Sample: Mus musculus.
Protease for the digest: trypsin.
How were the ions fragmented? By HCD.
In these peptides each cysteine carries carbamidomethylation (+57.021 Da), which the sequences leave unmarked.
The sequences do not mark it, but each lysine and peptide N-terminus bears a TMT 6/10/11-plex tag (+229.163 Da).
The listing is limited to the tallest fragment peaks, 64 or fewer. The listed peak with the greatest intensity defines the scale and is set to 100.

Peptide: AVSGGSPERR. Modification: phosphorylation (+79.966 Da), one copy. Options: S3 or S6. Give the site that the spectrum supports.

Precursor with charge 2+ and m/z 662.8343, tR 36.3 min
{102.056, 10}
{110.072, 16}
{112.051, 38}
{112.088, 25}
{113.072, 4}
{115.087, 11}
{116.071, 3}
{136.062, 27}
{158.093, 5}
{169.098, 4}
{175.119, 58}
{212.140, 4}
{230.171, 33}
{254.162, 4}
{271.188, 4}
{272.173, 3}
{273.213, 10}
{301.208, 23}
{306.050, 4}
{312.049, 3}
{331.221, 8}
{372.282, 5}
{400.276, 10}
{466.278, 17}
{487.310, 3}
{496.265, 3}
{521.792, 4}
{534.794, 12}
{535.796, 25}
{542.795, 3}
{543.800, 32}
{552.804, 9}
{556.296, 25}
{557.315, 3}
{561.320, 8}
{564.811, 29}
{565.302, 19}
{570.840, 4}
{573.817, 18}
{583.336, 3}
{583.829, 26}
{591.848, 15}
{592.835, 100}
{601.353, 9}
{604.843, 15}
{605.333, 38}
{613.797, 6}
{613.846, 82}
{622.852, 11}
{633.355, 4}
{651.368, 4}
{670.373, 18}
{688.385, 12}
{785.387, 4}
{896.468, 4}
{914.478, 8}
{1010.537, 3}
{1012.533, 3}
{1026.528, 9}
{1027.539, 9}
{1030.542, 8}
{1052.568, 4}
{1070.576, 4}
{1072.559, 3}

Localization to S6 is in line with b3 at 487.310 and b5 at 601.353; localization to S3 is not. The answer is S6, corresponding to AVSGGS[Phospho]PERR.

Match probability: 99%
Interpreted peaks:
613.846,precursor-H3PO4 2+
175.119,y1
230.171,tag ion
112.088,imm(R-NH3)
301.208,b1
670.373,b6-H3PO4
102.056,imm(E)
400.276,b2
273.213,a1
601.353,b5
331.221,y2
372.282,a2
158.093,y1-NH3
1052.568,b9-H3PO4
896.468,b8-H3PO4
583.336,b5-H2O
557.315,y4
487.310,b3